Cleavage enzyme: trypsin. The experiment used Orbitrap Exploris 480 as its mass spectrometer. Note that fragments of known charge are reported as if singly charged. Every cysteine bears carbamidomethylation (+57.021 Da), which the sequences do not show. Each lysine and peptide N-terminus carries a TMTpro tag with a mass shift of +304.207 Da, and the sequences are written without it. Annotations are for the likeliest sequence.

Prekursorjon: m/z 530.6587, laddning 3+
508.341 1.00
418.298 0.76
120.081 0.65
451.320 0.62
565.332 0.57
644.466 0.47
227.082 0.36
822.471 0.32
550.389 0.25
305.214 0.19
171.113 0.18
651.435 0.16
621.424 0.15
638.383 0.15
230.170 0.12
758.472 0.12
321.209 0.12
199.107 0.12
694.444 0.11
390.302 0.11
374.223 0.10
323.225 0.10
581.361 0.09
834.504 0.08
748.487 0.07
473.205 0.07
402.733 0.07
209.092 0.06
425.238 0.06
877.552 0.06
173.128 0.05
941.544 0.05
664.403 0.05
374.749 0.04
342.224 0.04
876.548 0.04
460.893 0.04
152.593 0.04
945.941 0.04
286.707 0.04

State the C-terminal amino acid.
The residue is lysine (K).

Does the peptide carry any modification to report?
Yes. To be listed: oxidation on M2.

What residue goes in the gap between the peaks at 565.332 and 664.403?
The residue matching the gap of 99.071 is valine (V), residue mass 99.068.

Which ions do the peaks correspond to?
451.320 = y1, 508.341 = y2, 621.424 = y3, 418.298 = b1, 565.332 = b2, 664.403 = b3, 822.471 = b5, 758.472 = b5-CH4SO, 390.302 = a1, 171.113 = int(LG), 120.081 = immonium F, 305.214 = tag ion

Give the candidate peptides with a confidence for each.
LM(+15.99)VTGFLGK
Confidence: 99%

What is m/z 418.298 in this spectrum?
The signal at m/z 418.298 is annotated b1: the first residue (L), charge 1+.

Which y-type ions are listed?
y1, y2 and y3.

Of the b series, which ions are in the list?
b1, b2, b3 and b5.

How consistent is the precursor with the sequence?
theoretical_mz=530.6575; error=+2.2 ppm.